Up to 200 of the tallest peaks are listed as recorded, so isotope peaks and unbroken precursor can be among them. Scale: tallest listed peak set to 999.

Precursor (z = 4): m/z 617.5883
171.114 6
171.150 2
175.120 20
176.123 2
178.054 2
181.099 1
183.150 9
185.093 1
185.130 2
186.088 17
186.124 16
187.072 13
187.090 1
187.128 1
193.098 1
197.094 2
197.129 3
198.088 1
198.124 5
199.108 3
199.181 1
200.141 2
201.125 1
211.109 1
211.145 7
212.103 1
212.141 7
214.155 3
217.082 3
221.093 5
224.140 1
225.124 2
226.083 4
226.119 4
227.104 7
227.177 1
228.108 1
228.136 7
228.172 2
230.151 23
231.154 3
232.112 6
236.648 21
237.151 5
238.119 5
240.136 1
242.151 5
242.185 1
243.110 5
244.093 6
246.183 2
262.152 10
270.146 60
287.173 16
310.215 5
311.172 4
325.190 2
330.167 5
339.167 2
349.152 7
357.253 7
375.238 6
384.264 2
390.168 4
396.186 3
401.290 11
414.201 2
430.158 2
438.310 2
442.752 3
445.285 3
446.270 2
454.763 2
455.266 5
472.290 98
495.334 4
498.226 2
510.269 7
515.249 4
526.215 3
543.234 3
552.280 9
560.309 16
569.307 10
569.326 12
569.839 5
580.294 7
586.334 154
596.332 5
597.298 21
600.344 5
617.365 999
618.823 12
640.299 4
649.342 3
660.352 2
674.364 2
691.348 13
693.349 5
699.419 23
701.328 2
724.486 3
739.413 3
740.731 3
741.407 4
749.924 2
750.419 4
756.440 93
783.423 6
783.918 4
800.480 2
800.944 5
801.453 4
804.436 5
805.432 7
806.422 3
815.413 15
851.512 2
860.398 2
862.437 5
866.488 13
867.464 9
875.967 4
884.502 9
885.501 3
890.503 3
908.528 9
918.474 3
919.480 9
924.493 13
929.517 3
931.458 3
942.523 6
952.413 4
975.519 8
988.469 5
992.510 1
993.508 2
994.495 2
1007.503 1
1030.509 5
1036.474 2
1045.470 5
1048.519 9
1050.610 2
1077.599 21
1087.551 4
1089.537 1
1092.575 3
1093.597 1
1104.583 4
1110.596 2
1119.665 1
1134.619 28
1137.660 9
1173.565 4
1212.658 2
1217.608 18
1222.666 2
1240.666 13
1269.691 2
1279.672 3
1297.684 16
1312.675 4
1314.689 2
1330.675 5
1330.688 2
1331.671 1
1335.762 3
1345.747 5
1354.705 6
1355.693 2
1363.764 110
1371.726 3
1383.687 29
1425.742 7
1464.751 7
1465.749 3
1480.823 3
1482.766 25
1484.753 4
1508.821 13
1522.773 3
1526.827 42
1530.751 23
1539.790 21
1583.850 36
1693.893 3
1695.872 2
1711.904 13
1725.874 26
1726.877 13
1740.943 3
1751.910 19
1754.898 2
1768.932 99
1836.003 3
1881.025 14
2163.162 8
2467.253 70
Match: (cam)-TKPIVKPQTSPEYGQGINPISR
ID confidence: about even
Could also be: TKPIVK(cam)PQTSPEYGQGINPISR [less likely]
The fragments leave the site open.
Measured neutral mass: 2466.324 Da
Assignments under the best match: 171.114 internal GI, 175.120 y(1), 176.123 y(1) isotope, 183.150 internal PI-28, 185.093 internal SP, 186.088 internal GQ, 187.090 internal GQ isotope, 193.098 internal YG-28, 198.124 internal PQ-28, 199.108 internal PE-28, 201.125 internal IS, 211.145 internal PI, 212.103 internal NP, 221.093 internal YG, 226.119 internal PQ, 227.104 internal PE, 228.108 internal PE isotope, 228.136 y(4)-17^2, 228.172 internal VK, 236.648 y(4)^2, 237.151 y(4)^2 isotope, 243.110 internal GQG, 262.152 y(2), 270.146 b(2)-17, 287.173 b(2), 310.215 internal PIV, 325.190 internal INP, 349.152 internal YGQ, 375.238 y(3), 390.168 internal PEY, 414.201 internal PQTS, 438.310 internal KPIV, 442.752 y(8)^2, 455.266 internal KPQT, 472.290 y(4), 569.307 y(5)-17, 586.334 y(5), 640.299 internal PQTSPE, 699.419 y(6), 739.413 y(7)-17, 756.440 y(7), 783.423 b(14)-18^2, 783.918 b(14)-18^2 isotope, 866.488 y(8)-18, 867.464 y(8)-17, 875.967 b(16)-18^2, 884.502 y(8), 885.501 y(8) isotope, 924.493 y(9)-17, 1087.551 y(10)-17, 1104.583 y(10), 1119.665 b(10)-18, 1137.660 b(10), 1312.675 y(12)-18, 1330.675 y(12), 1331.671 y(12) isotope, 1335.762 a(12), 1345.747 b(12)-18, 1363.764 b(12), 1508.821 b(13)-18, 1526.827 b(13), 1583.850 b(14), 1693.893 b(15)-18, 1711.904 b(15), 1725.874 y(16)-18, 1726.877 y(16)-18 isotope, 1740.943 a(16), 1751.910 b(16)-17, 1768.932 b(16), 2163.162 y(20)-18

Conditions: Taxon: Homo sapiens. Digestion was done with trypsin. Which instrument? Orbitrap Exploris 480. The peak lists were processed by MaxQuant, which moves fragments of known charge to their 1+ m/z.